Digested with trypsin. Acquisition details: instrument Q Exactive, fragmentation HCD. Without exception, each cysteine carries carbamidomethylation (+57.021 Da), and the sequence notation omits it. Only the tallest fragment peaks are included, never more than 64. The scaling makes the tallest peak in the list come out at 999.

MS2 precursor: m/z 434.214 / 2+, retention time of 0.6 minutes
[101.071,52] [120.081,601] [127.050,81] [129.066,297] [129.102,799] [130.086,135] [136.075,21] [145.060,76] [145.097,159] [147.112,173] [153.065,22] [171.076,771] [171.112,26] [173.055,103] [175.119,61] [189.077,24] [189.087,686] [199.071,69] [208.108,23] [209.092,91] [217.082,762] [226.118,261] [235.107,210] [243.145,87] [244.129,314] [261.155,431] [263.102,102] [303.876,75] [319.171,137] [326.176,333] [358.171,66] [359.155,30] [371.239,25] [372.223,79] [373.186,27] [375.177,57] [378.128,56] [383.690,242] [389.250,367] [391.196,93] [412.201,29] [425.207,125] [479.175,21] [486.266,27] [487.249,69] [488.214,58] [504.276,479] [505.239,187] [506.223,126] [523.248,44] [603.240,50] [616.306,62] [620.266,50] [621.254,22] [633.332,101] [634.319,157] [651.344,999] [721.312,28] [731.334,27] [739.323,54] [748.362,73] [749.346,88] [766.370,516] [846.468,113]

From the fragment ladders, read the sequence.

Converting the precursor at m/z 434.214 (2+) to neutral mass gives 866.413 Da.

y series, C-terminal end first, starting from the mass of water plus a proton (19.018):
y1 147.112: +128.094 = K
y2 261.155: +114.043 = N
y3 389.250: +128.095 = K
y4 504.276: +115.026 = D
y5 651.344: +147.068 = F
y6 766.370: +115.026 = D
Spacing between the final y ion and MH+: 101.05 = T

From the N-terminus, the b series, with one proton (1.007) as its origin:
b2 217.082: +216.075 = a gap that may be D + T, or E + S (this step gives no order)
b4 479.175: +262.093 = a gap that may be D + F, or M + M (this step gives no order)
b6 721.312: +242.137 = a gap that may be E + L/I, or K + N (this step gives no order)
Difference between MH+ less water and the last b ion: 128.10 = K

Sequence matched: TDFDKNK (theoretical mass 866.413 Da).

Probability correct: 0.99
Fragment ions:
ion	m/z
y1	147.112
y2	261.155
y3	389.250
y4	504.276
y5	651.344
y5^2+	326.176
y6	766.370
y6^2+	383.690
b2	217.082
b4	479.175
b6	721.312
y1-H2O	129.102
y1-NH3	130.086
y2-H2O	243.145
y2-NH3	244.129
y3-H2O	371.239
y3-NH3	372.223
y4-H2O	486.266
y4-NH3	487.249
y5-H2O	633.332
y5-NH3	634.319
y6-H2O	748.362
y6-NH3	749.346
y6-NH3^2+	375.177
b2-H2O	199.071
a2	189.087
prec-H2O^2+	425.207
int. DF-CO	235.107
int. DF	263.102
int. DKN	358.171
int. DFD	378.128
int. FDK	391.196
int. FDKN	505.239
int. DFDK	506.223
imm. F	120.081